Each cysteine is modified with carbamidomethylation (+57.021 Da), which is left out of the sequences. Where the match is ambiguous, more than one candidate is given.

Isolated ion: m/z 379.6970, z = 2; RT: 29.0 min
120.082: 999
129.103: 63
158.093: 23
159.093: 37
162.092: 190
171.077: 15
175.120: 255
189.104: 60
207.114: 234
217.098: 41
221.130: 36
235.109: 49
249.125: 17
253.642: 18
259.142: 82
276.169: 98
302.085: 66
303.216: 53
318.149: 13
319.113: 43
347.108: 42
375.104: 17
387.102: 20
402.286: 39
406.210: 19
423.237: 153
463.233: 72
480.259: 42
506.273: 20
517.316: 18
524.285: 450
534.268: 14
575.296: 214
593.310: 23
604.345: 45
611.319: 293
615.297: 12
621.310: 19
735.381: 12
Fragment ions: 120.08 [Imm-F], 158.09 [y1-NH3], 175.12 [y1], 207.11 [a2], 217.10 [b2-H2O], 221.13 [internal TF-CO], 235.11 [b2], 249.13 [internal TF], 253.64 [y4-H2O^2], 259.14 [y2-NH3], 276.17 [y2], 318.15 [b3-H2O], 406.21 [y3-NH3], 423.24 [y3], 506.27 [y4-H2O], 524.29 [y4], 593.31 [y5-H2O], 611.32 [y5]
Peptide matches:
1. FSTFTR	high, 99%
PTMs: none
Intensity explained: 72%
Backbone bonds with an ion: 5 of 5
Protein match: Alpha-globin transcription factor CP2 (TFCP2, Q12800)
Organism: Homo sapiens
Order taken from the database: none

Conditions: The sample was obtained from Homo sapiens. The enzyme used for digestion was trypsin. Fragmentation | HCD.